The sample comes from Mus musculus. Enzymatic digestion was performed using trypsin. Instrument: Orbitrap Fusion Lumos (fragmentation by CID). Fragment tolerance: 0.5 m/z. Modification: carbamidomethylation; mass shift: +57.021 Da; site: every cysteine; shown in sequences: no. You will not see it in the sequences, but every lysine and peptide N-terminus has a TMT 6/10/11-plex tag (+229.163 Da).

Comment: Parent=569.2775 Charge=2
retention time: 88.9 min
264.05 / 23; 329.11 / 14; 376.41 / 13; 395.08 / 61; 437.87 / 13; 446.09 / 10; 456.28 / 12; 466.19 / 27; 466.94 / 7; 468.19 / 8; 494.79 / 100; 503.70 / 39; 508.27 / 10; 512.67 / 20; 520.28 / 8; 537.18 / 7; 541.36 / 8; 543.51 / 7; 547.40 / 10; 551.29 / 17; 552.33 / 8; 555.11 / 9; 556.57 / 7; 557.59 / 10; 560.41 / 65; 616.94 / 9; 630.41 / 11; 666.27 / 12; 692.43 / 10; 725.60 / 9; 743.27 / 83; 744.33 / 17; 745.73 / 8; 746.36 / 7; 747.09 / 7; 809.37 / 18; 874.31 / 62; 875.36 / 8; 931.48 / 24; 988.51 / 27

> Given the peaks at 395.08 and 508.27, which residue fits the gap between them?
Spacing 113.19 -> leucine or isoleucine (L/I), residue mass 113.08.

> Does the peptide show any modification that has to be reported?
No modifications to list.

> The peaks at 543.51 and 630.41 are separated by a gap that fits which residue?
The step is 86.90; serine (S) has residue mass 87.03 and matches it.

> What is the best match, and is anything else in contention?
TDPSIMGGM
How sure: secure, 99%

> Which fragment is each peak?
* 264.05 = y3
* 395.08 = y4
* 446.09 = b2
* 508.27 = y5
* 543.51 = b3
* 560.41 = precursor-H2O^2
* 630.41 = b4
* 692.43 = y7
* 743.27 = b5
* 744.33 = b5+i
* 874.31 = b6
* 875.36 = b6+i
* 931.48 = b7
* 988.51 = b8

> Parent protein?
ATP synthase peripheral stalk subunit OSCP, mitochondrial (Atp5po, Q9DB20), residues 177 to 185.